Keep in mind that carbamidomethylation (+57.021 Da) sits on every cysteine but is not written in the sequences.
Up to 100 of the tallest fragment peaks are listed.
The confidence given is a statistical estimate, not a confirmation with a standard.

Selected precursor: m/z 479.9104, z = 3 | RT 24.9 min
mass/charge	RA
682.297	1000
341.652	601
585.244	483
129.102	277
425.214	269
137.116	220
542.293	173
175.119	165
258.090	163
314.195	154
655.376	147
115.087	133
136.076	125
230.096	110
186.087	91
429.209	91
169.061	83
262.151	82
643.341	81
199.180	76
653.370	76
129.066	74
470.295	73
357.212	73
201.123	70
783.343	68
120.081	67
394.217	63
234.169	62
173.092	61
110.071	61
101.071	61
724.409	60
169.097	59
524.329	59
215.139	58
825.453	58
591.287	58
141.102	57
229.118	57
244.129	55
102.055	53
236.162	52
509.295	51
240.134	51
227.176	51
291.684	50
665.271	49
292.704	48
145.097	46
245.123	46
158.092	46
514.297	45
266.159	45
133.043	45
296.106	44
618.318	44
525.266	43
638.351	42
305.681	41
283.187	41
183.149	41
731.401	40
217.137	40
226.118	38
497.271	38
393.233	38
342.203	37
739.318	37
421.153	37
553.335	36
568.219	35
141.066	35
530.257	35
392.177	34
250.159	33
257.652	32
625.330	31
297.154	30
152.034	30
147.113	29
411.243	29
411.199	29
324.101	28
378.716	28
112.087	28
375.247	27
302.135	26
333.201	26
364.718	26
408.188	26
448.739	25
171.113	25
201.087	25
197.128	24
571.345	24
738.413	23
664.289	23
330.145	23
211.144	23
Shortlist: {"GQKDLLTPCYSR": "99%"}
Modified residues: only the fixed ones | Molecular formula: C61H100N18O20S | Calculated mass: 1436.7082 Da | Backbone bonds with an ion: 9 of 11 | From protein: Beta-hexosaminidase subunit beta (HEXB, P07686) | Protein positions: 301-312 | Organism: Homo sapiens
Interpreted peaks:
ion	m/z
imm(Q)	101.071
imm(R-NH3)	112.087
imm(C(cam))	133.043
imm(Y)	136.076
a2	158.092
b2-NH3	169.061
y1	175.119
b2	186.087
int LT-H2O	197.128
int LL-CO	199.180
int DL-CO	201.123
int LT	215.139
int LL	227.176
int DL	229.118
int PC-CO	230.096
int KD	244.129
y2-NH3	245.123
int PC	258.090
y2	262.151
int CY-CO	296.106
b3-NH3	297.154
int CY	324.101
y5++	341.652
int DLL	342.203
int KDL	357.212
b7++	378.716
y6++	392.177
y3-NH3	408.188
b4-H2O	411.199
int PCY	421.153
y3	425.214
b4	429.209
int KDLL	470.295
a5	514.297
b5-NH3	525.266
b5	542.293
y4-NH3	568.219
y4	585.244
b6-NH3	638.351
b6	655.376
y5-H2O	664.289
y5-NH3	665.271
y5	682.297
b7-H2O	738.413
y6	783.343

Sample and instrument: Origin (species): Homo sapiens. Sample details: strain: MDA-MB-231; material: conditioned medium (secretome); method: SILAC, Q Exactive. Protease for the digest: trypsin. Precursors were fragmented using HCD.